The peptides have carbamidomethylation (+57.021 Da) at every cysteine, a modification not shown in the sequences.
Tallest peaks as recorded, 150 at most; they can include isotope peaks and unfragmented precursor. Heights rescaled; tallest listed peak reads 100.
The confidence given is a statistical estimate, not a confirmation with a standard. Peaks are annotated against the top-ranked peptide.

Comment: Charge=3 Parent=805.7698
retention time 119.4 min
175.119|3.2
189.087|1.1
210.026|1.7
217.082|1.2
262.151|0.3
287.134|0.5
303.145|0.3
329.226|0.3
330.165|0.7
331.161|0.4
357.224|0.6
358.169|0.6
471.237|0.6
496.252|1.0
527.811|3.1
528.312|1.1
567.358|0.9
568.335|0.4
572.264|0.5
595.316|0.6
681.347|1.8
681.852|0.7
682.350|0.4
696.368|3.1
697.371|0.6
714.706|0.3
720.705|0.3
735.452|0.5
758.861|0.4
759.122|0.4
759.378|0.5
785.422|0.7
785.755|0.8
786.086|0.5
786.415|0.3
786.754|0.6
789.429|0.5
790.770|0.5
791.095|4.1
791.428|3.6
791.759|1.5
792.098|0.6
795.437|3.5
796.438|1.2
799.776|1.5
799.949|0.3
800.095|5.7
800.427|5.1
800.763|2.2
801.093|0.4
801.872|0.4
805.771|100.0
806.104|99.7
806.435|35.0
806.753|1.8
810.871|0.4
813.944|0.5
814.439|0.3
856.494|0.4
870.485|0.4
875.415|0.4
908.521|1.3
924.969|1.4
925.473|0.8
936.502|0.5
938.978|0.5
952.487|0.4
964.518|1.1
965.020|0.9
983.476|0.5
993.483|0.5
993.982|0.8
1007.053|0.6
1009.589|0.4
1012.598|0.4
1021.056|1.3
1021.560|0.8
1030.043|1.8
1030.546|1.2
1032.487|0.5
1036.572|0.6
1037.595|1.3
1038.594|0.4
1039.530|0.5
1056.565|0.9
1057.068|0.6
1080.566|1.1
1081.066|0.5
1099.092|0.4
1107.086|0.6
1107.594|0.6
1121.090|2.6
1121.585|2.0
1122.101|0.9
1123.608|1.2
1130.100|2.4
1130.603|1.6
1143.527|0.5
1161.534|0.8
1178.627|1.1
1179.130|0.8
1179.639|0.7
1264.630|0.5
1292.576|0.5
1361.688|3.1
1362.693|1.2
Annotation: 805.771 p³⁺, 806.104 p³⁺ isotope, 806.435 p³⁺ 2nd isotope, 800.095 p-NH3³⁺, 800.427 p-NH3³⁺ isotope, 175.119 y1, 1361.688 y12, 527.811 b9²⁺, 1121.090 b20²⁺, 1130.100 y20²⁺, 800.763 p-NH3³⁺ 2nd isotope, 1121.585 b20²⁺ isotope, 681.347 y12²⁺, 1030.043 y18²⁺, 1130.603 y20²⁺ isotope, 924.969 y16²⁺, 1037.595 b9-NH3, 1021.056 b18²⁺, 1362.693 y12 isotope, 1030.546 y18²⁺ isotope, 528.312 b9²⁺ isotope, 964.518 b17²⁺, 1080.566 y19²⁺, 965.020 b17²⁺ isotope, 1056.565 b19²⁺, 567.358 b5, 925.473 y16²⁺ isotope, 1021.560 b18²⁺ isotope, 681.852 y12²⁺ isotope, 330.165 y6-NH3²⁺, 1057.068 b19²⁺ isotope, 358.169 y3-NH3, 357.224 b3, 287.134 y2-NH3, 1039.530 y9, 1264.630 y11, 813.944 b14²⁺, 1081.066 y19²⁺ isotope, 789.429 y7, 735.452 b7, 1038.594 b9-NH3 isotope, 682.350 y12²⁺ 2nd isotope, 870.485 b15²⁺, 801.093 p-NH3³⁺ 3rd isotope, 952.487 y8, 814.439 b14²⁺ isotope, 329.226 a3
Top hit: RVTPLPAYRPPQSYLMGLAER 99%
PTMs: none; Formula: C109H175N31O29S; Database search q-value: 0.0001; Precursor neutral mass: 2414.288 Da

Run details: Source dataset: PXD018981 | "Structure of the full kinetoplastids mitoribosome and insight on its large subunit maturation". Species listed for the study: Leishmania tarentolae and Trypanosoma cruzi cruzi. Enzymatic digestion was performed using trypsin. Instrument used: Q Exactive.